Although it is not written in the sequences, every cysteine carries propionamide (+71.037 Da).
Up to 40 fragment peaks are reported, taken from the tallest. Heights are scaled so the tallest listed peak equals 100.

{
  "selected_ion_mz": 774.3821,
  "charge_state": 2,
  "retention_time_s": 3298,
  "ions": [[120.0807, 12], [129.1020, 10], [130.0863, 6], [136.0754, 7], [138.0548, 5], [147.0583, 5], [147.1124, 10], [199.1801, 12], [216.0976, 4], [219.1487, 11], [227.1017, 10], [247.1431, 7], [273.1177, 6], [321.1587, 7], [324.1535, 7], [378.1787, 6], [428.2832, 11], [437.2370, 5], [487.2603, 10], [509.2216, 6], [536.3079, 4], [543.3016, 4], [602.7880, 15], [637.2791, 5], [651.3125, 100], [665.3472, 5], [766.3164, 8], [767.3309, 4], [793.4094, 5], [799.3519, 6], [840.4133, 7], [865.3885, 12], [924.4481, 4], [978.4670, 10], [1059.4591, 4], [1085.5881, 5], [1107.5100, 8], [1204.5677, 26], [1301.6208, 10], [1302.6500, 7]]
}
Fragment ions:
mz,ion
147.1124,y1
321.1587,y2
378.1787,y3
509.2216,y4
637.2791,y5
766.3164,y6
865.3885,y7
978.4670,y8
1107.5100,y9
1204.5677,y10
602.7880,y10(2+)
1301.6208,y11
651.3125,y11(2+)
247.1431,b2
129.1020,y1-H2O
130.0863,y1-NH3
219.1487,a2
227.1017,PE internal
324.1535,PPE internal
437.2370,PPEI internal
536.3079,PPEIV internal
665.3472,PPEIVE internal
120.0807,immonium F
Matches:
- VFPPEIVEQMGCK (confidence 99%)
Modified residues: only the fixed ones | Monoisotopic mass: 1546.7524 Da | Precursor error: -1.8 ppm | Backbone bonds with an ion: 11 of 12 | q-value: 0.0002 | Species: Homo sapiens | Precursor neutral mass: 1546.750 Da | Residues the ladder does not order: V1-F2

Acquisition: The sample comes from Homo sapiens. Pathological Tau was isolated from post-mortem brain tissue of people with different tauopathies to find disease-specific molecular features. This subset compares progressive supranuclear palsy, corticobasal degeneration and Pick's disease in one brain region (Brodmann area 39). Experimental condition: material: brain tissue, Brodmann area 39; extract: sarkosyl-insoluble fraction; clinical group: progressive supranuclear palsy. Cleaved with trypsin. Fragment spectra were generated by HCD and measured on Q Exactive HF.